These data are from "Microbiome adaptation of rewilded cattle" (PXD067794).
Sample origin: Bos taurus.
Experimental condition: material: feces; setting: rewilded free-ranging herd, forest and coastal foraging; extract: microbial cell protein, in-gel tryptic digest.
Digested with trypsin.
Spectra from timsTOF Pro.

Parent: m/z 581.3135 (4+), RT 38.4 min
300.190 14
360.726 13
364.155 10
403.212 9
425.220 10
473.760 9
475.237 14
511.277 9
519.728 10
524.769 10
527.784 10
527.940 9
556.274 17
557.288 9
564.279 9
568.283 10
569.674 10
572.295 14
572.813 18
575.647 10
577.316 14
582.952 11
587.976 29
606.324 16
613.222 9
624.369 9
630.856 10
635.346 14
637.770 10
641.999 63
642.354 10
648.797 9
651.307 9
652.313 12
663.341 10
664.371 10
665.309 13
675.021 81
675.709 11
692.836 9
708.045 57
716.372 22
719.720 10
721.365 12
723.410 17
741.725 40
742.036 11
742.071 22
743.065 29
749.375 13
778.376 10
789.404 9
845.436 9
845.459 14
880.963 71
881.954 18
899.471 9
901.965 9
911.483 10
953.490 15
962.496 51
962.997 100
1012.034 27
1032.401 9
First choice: VTVVYAEDGKVLHGSTVASVYK (good, 90%)
Mods: none
Formula: C105H168N26O33
Monoisotopic mass: 2321.2267 Da
Intensity explained: 49%
Protein: Paraoxonase (PON1, Q2KIW1)
Species: Bos taurus
Explained peaks:
mz,ion
300.190,b3
524.769,y10 2+
630.856,y12 2+
641.999,y18 3+
675.021,y19 3+
708.045,y20 3+
723.410,y14 2+
741.725,y21 3+
845.436,y16 2+
880.963,y17 2+
911.483,y9
953.490,y18-H2O 2+
962.496,y18 2+
962.997,y18 2+ 13C
1012.034,y19 2+